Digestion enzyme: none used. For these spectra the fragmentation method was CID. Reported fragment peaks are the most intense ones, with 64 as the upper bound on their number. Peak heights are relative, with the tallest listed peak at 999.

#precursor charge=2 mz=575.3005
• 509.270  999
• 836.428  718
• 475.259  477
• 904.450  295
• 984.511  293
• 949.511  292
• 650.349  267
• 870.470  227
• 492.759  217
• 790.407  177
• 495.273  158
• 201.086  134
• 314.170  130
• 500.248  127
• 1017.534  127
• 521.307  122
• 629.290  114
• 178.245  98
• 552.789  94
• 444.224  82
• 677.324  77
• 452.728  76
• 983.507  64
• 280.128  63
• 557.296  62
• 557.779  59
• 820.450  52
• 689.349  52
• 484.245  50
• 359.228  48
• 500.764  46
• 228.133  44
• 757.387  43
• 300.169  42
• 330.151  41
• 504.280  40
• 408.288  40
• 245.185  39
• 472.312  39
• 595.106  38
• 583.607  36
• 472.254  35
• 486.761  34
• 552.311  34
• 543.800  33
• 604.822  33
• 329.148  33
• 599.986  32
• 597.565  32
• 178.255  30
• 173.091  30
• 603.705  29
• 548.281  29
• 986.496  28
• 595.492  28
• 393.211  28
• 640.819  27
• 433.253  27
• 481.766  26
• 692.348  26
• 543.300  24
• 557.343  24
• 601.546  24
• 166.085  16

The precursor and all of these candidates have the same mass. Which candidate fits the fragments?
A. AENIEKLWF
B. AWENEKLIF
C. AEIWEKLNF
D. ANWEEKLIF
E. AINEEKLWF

AEIWEKLNF, labeled C.

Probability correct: 99%
Peak assignments:
y1+	166.085
a2+	173.091
b2+	201.086
int. LN	228.133
y2+	280.128
int. IW	300.169
b3+	314.170
y3+	393.211
int. WEK	444.224
a4+	472.254
y7++	475.259
b8-NH3++	484.245
b8++	492.759
b4+	500.248
y4-NH3+	504.280
y4+	521.307
b5+	629.290
y5+	650.349
b6+	757.387
y6+	836.428
b7+	870.470
y7+	949.511
b8+	984.511
Likely co-fragmented peptide: RYLDEINLL, charge 2, m/z 574.82; its peaks: y2+ 245.185, y3+ 359.228, b3+ 433.253, y4+ 472.312, b4+ 548.281, b5+ 677.324, b6+ 790.407, b7+ 904.450, b8+ 1017.534